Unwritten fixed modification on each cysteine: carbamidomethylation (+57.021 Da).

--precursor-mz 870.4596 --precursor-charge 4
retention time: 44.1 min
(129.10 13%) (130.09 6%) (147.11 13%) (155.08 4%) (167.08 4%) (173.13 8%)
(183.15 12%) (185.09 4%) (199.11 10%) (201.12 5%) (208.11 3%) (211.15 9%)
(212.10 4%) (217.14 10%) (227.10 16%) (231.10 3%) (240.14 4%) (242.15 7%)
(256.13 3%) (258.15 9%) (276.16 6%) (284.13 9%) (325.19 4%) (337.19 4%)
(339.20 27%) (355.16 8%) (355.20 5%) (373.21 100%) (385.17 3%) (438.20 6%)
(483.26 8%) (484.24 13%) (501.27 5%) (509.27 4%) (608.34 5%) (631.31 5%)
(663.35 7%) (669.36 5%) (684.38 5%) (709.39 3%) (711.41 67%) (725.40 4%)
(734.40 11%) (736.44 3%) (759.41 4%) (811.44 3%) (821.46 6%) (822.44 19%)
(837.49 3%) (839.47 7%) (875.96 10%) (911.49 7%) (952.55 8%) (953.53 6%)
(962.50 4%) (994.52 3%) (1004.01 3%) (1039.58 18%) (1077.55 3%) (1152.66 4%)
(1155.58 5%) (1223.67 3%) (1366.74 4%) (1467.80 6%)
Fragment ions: 147.11 y1 +K; 276.16 y2 +E; 373.21 y3 +P; 501.27 y4 +Q; 711.41 y6 +PL; 839.47 y7 +Q; 952.55 y8 +L; 1039.58 y9 +S; 1152.66 y10 +I; 631.31 b5; 759.41 b6 +K; 1366.74 b12; 1467.80 b13 +T; 734.40 b13(2+); 811.44 b15(2+) +PG; 875.96 b16(2+) +E; 911.49 b17(2+) +A; 129.10 y1-H2O; 130.09 y1-NH3; 258.15 y2-H2O; 355.20 y3-H2O; 483.26 y4-H2O; 484.24 y4-NH3; 821.46 y7-H2O; 822.44 y7-NH3; 725.40 b13-H2O(2+); 1004.01 b19-NH3(2+); 1155.58 b22-NH3(2+); 217.14 a2; 155.08 int(PG); 167.08 int(PS-H2O); 173.13 int(VT-CO); 183.15 int(PL-CO); 185.09 int(PS); 199.11 int(TP); 201.12 int(VT); 211.15 int(PL); 212.10 int(PN); 227.10 int(PE); 231.10 int(TE); 242.15 int(LQ); 256.13 int(TPG); 284.13 int(PGE); 325.19 int(PNI); 339.20 int(LQP); 355.16 int(QPE); 385.17 int(TPGE); 509.27 int(PSPNI)
Best hit: MIKEEKPSPNIVTPGEATTESSISLQPLQPEK (secure)
Precursor mass error: +5.2 ppm
Explained intensity: 88%
Backbone bonds with an ion: 16 of 31
Order taken from the database: M1-E5, P7-V12, P14-G15, T18-S22, P27-L28

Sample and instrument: The sample was prepared from Homo sapiens. The digestion used trypsin. For these spectra the fragmentation method was HCD.